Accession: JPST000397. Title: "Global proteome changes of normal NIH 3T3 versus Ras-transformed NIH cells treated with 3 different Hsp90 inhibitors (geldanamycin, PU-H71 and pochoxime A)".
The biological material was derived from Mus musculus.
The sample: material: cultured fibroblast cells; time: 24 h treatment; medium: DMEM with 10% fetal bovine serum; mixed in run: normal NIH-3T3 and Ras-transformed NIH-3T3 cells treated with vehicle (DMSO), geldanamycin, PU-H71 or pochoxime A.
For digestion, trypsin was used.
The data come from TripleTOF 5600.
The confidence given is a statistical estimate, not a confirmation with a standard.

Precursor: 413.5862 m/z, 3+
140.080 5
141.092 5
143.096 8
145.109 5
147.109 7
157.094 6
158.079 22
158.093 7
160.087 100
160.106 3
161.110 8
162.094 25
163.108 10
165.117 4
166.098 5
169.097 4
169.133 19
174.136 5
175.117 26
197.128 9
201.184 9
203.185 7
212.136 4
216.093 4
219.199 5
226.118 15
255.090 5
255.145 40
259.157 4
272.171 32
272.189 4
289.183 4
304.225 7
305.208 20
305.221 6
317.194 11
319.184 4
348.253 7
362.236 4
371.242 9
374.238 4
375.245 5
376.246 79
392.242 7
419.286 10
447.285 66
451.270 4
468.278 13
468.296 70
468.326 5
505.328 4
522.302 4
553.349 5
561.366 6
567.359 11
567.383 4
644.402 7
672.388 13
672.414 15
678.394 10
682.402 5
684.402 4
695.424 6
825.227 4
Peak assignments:
y1 +R	175.12
y2 +P	272.17
y3 +V	371.24
y4 +P	468.30
y5 +V	567.36
y6 +Q	695.42
b1 +[iTRAQ8plex]-A	376.25
b2 +A	447.29
b4 +PQ	672.39
y1-NH3	158.09
y2-NH3	255.15
y4-NH3	451.27
y6-NH3	678.39
a1	348.25
a2	419.29
a4	644.40
int AP	169.10
int VP-CO	169.13
int VP	197.13
int PQ	226.12
Candidate sequences:
1. [iTRAQ8plex]-AAPQVPVPR	very strong
Precursor mass error: -6.6 ppm
Bonds covered: 8 of 8
Organism: Mus musculus
Precursor neutral mass: 1237.737 Da